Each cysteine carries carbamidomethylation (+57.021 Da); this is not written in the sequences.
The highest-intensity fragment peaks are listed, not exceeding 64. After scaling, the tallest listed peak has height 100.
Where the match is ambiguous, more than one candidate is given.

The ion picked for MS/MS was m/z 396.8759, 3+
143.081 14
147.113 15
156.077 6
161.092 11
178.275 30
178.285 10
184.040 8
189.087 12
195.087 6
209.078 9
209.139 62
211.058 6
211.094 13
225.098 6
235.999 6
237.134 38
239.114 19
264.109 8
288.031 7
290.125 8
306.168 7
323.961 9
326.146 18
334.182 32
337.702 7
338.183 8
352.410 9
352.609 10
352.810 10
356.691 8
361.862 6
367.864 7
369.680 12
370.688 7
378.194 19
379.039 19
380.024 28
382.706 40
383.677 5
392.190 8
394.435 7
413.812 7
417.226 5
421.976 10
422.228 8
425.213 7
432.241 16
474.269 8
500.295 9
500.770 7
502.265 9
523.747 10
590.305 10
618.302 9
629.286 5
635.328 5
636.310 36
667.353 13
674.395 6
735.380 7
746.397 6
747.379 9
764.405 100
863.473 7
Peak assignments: 147.113: y1 +K; 667.353: y5; 334.182: y5(2+); 764.405: y6 +P; 382.706: y6(2+); 863.473: y7 +V; 432.241: y7(2+); 500.770: y8(2+) +H; 367.864: y9(3+) +T; 189.087: b2 +ST; 326.146: b3 +H; 425.213: b4 +V; 746.397: y6-18; 747.379: y6-17; 161.092: a2; 338.183: int THV; 417.226: int PYR; 618.302: int PYRNS
Possible peptides:
1. STHVPYRNSK - very high
Formula: C51H81N17O16 | Precursor error: +1.0 ppm | Intensity explained: 37% | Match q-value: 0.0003 | Order not fixed by the main ion series: Y6-S9

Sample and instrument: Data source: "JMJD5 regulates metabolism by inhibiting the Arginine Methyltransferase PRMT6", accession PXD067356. Species listed for the study: Homo sapiens and Mus musculus. Experimental condition: genotype: JMJD5 wild type. Digestion of the proteins employed trypsin. MS2 spectra: HCD, acquired on Orbitrap Fusion Lumos.